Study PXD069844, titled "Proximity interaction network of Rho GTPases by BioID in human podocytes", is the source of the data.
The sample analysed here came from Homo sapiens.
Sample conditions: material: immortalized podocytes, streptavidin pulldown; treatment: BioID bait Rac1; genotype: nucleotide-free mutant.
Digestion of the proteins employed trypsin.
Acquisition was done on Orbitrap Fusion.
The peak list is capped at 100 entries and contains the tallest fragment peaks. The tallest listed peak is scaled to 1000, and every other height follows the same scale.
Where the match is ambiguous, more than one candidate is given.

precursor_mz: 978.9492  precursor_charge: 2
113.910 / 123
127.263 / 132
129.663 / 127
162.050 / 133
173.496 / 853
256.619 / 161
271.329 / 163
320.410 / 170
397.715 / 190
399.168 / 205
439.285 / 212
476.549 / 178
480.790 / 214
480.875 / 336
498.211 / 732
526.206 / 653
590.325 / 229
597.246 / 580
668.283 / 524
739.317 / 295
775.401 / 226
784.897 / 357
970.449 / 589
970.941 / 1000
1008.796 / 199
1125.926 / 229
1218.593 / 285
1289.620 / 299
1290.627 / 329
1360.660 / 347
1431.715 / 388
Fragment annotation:
ion	m/z
y5	590.325
y7	775.401
y11	1218.593
y12	1289.620
y13	1360.660
y14	1431.715
b4	526.206
b5	597.246
b6	668.283
b7	739.317
a4	498.211
parent-NH3^2	970.449
y12+i	1290.627
Sequences that fit:
1. [Gln->pyro-Glu]-QYNHAAANQNSNATSNIR - 0.90
Molecular formula: C79H121N29O30
Theoretical neutral mass: 1955.8834 Da
Precursor mass error: +0.2 ppm
Matched intensity: 52%
Bond coverage: 6 of 17
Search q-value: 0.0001
Species: Homo sapiens
Residues the ladder does not order: Q1-H4, N8-S11, N12-A13, T14-R18